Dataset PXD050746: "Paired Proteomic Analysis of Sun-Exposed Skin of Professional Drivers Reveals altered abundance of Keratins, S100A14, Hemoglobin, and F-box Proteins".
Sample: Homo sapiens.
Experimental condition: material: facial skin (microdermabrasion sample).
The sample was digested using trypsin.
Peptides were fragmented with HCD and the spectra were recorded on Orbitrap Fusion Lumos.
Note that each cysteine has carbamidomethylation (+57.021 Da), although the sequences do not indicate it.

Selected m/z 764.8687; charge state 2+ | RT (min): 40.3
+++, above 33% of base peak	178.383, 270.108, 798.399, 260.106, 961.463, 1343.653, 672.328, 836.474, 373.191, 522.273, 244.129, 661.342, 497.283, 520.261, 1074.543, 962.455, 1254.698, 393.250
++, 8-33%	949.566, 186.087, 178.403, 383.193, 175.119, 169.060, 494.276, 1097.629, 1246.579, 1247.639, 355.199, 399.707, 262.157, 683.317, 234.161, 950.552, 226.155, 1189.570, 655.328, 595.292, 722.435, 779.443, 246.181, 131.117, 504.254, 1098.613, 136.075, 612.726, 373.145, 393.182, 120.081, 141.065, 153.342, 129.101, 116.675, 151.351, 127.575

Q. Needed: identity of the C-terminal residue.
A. R, arginine.

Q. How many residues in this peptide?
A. The peptide is 13 residues long.

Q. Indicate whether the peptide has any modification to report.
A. No modifications to list.

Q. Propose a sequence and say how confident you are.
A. GQPGDIYHQTWAR - almost certain

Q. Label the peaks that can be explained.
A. 136.075: immonium Y, 169.060: b2-NH3, 175.119: y1, 186.087: b2, 270.108: internal PGD, 383.193: internal PGDI, 399.707: y6(2+), 595.292: y9(2+), 661.342: y5, 672.328: y11(2+), 683.317: internal PGDIYH, 798.399: y6, 961.463: y7, 1074.543: y8, 1189.570: y9, 1343.653: y11

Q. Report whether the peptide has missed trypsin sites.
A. It has none.

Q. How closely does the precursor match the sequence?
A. +0.6 ppm, based on a calculated m/z of 764.8682.

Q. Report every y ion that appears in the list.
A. y1, y5, y6, y7, y8, y9 and y11.

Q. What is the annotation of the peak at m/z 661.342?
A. That's y5 at m/z 661.342, in other words the last 5 residues (QTWAR), charge 1+.